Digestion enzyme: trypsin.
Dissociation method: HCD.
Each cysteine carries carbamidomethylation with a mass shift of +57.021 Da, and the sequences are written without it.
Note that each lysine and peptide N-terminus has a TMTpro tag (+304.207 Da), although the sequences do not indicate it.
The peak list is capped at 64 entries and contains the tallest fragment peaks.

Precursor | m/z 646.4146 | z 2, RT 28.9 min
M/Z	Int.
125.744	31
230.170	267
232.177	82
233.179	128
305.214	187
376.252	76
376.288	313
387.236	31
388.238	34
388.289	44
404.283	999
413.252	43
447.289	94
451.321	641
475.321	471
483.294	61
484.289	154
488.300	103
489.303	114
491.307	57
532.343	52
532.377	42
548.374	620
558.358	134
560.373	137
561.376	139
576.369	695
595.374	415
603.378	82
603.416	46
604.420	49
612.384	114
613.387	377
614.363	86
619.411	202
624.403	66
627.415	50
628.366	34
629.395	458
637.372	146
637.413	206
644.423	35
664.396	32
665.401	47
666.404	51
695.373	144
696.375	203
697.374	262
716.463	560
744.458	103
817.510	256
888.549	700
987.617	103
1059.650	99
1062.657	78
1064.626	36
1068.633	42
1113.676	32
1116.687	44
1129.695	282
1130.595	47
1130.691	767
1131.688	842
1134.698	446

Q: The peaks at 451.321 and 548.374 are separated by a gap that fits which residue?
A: They sit 97.053 apart, and that matches proline (P) (residue mass 97.053).

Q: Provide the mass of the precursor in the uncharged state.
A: 1290.815 Da, which is the difference m/z − 1.00728 multiplied by 2.

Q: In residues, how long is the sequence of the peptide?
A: Residue count: 7.

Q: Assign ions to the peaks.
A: 451.321 (y1) | 548.374 (y2) | 716.463 (y4) | 817.510 (y5) | 888.549 (y6) | 404.283 (b1) | 475.321 (b2) | 576.369 (b3) | 744.458 (b5) | 627.415 (y3-H2O) | 558.358 (b3-H2O) | 629.395 (b4-H2O) | 376.288 (a1) | 637.413 (precursor-H2O 2+) | 305.214 (tag ion)

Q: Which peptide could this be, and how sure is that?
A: VATAPPK
Match probability: 90%
Not ruled out: none

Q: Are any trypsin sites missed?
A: No.

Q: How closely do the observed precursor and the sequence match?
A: Since the calculated m/z is 646.4151, the error works out to -0.8 ppm.

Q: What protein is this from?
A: 480-kDa ankyrinG (Ank3, W6PPR4), residues 2496 to 2502.

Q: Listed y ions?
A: y1, y2, y4, y5 and y6.